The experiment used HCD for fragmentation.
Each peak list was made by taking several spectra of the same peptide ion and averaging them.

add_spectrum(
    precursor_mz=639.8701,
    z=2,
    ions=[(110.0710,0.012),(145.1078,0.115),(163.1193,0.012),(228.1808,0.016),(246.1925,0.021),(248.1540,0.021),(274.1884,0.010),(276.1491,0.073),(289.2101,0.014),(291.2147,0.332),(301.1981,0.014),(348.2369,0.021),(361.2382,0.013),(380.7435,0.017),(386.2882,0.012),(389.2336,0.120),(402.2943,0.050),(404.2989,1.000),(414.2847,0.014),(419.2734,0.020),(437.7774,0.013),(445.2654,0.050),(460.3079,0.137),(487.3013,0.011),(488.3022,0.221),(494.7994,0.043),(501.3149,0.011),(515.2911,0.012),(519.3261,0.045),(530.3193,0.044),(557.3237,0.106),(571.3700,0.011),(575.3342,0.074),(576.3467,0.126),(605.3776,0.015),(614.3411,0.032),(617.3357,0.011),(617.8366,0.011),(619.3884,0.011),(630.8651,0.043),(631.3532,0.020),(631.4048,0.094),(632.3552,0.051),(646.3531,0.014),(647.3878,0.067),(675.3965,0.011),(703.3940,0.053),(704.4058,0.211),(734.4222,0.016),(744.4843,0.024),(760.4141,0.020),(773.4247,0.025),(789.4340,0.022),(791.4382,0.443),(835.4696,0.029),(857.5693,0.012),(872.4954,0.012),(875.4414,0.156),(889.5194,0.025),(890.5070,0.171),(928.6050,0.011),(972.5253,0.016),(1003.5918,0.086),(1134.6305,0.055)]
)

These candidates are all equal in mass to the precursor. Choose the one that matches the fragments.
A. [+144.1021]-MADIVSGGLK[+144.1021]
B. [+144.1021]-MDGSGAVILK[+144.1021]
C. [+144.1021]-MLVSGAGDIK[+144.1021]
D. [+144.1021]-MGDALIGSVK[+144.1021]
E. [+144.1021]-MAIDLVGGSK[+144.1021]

The answer is C. How many b and y ions match? 6 for A, 6 for B, 17 for C, 4 for D and 3 for E.

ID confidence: 0.99
Fragment matches: {"404.2989": "y2", "791.4382": "y7", "291.2147": "y1", "488.3022": "b3", "704.4058": "y6", "890.5070": "y8", "875.4414": "b8", "460.3079": "a3", "576.3467": "y4", "389.2336": "b2", "145.1078": "intact tag", "557.3237": "b4-H2O", "1003.5918": "y9", "575.3342": "b4", "276.1491": "b1", "647.3878": "y5", "703.3940": "b6", "632.3552": "b5", "519.3261": "y3", "630.8651": "prec-H2O^2", "614.3411": "b5-H2O", "773.4247": "y7-H2O", "248.1540": "a1", "760.4141": "b7", "631.3532": "prec-NH3^2", "361.2382": "a2", "872.4954": "y8-H2O", "386.2882": "y2-H2O", "501.3149": "y3-H2O", "675.3965": "a6", "274.1884": "y1-NH3"}